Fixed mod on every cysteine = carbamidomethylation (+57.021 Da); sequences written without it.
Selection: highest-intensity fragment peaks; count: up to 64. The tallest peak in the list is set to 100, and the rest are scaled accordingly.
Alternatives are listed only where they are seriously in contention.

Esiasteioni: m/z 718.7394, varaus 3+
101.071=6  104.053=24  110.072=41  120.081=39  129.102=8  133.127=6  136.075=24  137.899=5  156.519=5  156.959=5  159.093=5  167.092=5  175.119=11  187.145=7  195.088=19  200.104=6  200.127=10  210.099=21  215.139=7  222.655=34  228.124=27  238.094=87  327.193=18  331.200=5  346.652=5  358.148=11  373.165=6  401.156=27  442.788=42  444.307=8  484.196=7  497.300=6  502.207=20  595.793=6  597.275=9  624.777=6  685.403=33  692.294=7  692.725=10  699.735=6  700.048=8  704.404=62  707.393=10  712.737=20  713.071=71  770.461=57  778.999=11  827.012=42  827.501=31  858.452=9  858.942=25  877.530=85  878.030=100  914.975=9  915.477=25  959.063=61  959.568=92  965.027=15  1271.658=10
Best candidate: (carb)-GHYTIGKEIIDLVLDRIR, probability 90%
Molecular formula: C96H160N28O28
Theoretical neutral mass: 2153.1957 Da
Matched intensity: 64%
Bonds covered: 7 of 17
Observed mass: 2153.196 Da
Order not fixed by the main ion series: G1-H2, G6-D11, L12-D15, R16-I17
Identified fragments:
101.071=6 [unknown]  104.053=24 [unknown]  110.072=41 [imm H]  120.081=39 [unknown]  129.102=8 [unknown]  133.127=6 [unknown]  136.075=24 [imm Y]  137.899=5 [unknown]  156.519=5 [unknown]  156.959=5 [unknown]  159.093=5 [unknown]  167.092=5 [unknown]  175.119=11 [y1]  187.145=7 [internal-TI-CO]  195.088=19 [unknown]  200.104=6 [unknown]  200.127=10 [unknown]  210.099=21 [a2]  215.139=7 [internal-TI]  222.655=34 [y3 2+]  228.124=27 [unknown]  238.094=87 [b2]  327.193=18 [unknown]  331.200=5 [unknown]  346.652=5 [unknown]  358.148=11 [unknown]  373.165=6 [a3]  401.156=27 [b3]  442.788=42 [y7 2+]  444.307=8 [y3]  484.196=7 [b4-H2O]  497.300=6 [unknown]  502.207=20 [b4]  595.793=6 [unknown]  597.275=9 [b5-H2O]  624.777=6 [unknown]  685.403=33 [unknown]  692.294=7 [unknown]  692.725=10 [unknown]  699.735=6 [unknown]  700.048=8 [unknown]  704.404=62 [unknown]  707.393=10 [unknown]  712.737=20 [prec-H2O 3+]  713.071=71 [prec-NH3 3+]  770.461=57 [y13 2+]  778.999=11 [unknown]  827.012=42 [y14 2+]  827.501=31 [unknown]  858.452=9 [unknown]  858.942=25 [unknown]  877.530=85 [y15 2+]  878.030=100 [y15 2+ M+1]  914.975=9 [unknown]  915.477=25 [unknown]  959.063=61 [y16 2+]  959.568=92 [y16 2+ M+1]  965.027=15 [unknown]  1271.658=10 [unknown]

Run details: The origin of the sample is Homo sapiens. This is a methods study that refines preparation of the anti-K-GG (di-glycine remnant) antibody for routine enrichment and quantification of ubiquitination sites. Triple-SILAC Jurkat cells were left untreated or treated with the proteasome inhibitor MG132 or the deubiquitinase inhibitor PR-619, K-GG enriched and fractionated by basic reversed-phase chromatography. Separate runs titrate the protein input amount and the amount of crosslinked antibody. Conditions of this sample: strain: Jurkat; extract: K-GG peptide immunoprecipitation; method: SILAC triple labelling (light/medium/heavy), basic reversed-phase fractionation; fraction: basic reversed-phase fraction 5. Proteins were subjected to digestion with trypsin. Precursor fragmentation: HCD.